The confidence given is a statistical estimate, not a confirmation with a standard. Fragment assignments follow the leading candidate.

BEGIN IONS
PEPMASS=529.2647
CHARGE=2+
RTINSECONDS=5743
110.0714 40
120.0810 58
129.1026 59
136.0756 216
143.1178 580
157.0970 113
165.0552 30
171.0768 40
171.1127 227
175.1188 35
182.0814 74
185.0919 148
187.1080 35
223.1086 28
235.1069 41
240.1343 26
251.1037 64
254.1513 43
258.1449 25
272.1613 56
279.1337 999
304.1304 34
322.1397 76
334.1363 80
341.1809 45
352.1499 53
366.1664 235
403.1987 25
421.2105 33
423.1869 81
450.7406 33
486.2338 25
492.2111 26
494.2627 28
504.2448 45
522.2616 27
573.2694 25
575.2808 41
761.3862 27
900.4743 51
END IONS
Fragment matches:
y_1+ +Y: 182.08
y_2+ +P: 279.13
y_3+ +S: 366.17
b_2+ +GI: 171.11
b_3+ +T: 272.16
b_5+ +SY: 522.26
b_3-H2O+: 254.15
b_4-H2O+: 341.18
b_5-H2O+: 504.24
b_6-H2O+: 575.28
b_8-H2O+: 761.39
a_2+: 143.12
a_5+: 494.26
SP-CO internal: 157.10
SP internal: 185.09
VS internal: 187.11
SY-CO internal: 223.11
YA internal: 235.11
AVS-H2O internal: 240.13
SY internal: 251.10
AVS internal: 258.14
SYA-H2O internal: 304.13
SYA internal: 322.14
TSY internal: 352.15
SYAV internal: 421.21
TSYA internal: 423.19
immonium Y: 136.08
Call: GITSYAVSPY (confidence 99%)
Monoisotopic mass: 1056.5128 Da; Mass error: +2.0 ppm; Matched intensity: 87%; Bond coverage: 6 of 9; Protein match: Cytochrome b-c1 complex subunit 8, mitochondrial (QCR8, P08525); Residues: 23-32; Protein's organism: Saccharomyces cerevisiae; Order not shown by the fragments: G1-I2, S4-Y5, A6-V7

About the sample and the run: Sample: Saccharomyces cerevisiae. Experimental condition: material: mitochondria. The digesting enzyme was trypsin. Spectra from Orbitrap Exploris 480.